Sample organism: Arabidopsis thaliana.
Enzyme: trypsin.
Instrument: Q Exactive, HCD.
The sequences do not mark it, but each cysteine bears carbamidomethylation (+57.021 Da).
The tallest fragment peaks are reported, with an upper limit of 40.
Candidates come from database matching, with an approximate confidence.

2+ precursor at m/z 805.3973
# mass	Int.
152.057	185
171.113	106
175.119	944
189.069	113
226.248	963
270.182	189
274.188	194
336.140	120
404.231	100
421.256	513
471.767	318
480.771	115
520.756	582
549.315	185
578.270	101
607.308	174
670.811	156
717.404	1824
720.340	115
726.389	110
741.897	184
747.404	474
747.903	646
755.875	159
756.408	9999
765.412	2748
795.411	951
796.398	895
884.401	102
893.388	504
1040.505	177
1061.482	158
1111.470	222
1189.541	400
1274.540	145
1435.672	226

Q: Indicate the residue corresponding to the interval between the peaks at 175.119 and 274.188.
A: They sit 99.069 apart, and that matches valine (V) (residue mass 99.068).

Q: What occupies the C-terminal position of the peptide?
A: Residue: arginine (R).

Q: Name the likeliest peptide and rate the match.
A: GLVANDRS[Phospho]PAQFVR (high)

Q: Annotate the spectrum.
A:
* 175.119 = y1
* 274.188 = y2
* 421.256 = y3
* 549.315 = y4
* 717.404 = y6
* 884.401 = y7
* 1040.505 = y8
* 520.756 = y8^2+
* 578.270 = y9^2+
* 670.811 = y11^2+
* 720.340 = y12^2+
* 171.113 = b2
* 270.182 = b3
* 726.389 = b7
* 893.388 = b8
* 1061.482 = b10
* 1189.541 = b11
* 1435.672 = b13
* 404.231 = y3-NH3
* 471.767 = y8-H3PO4^2+
* 795.411 = b8-H3PO4
* 756.408 = precursor-H3PO4^2+
* 796.398 = precursor-H2O^2+

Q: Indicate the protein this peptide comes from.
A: PTI1-like tyrosine-protein kinase 3 (PTI13, B9DFG5), residues 12 to 25; it is shared, with other genes numbering 1.

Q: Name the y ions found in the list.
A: y1, y2, y3, y4, y6, y7, y8, y9, y11 and y12.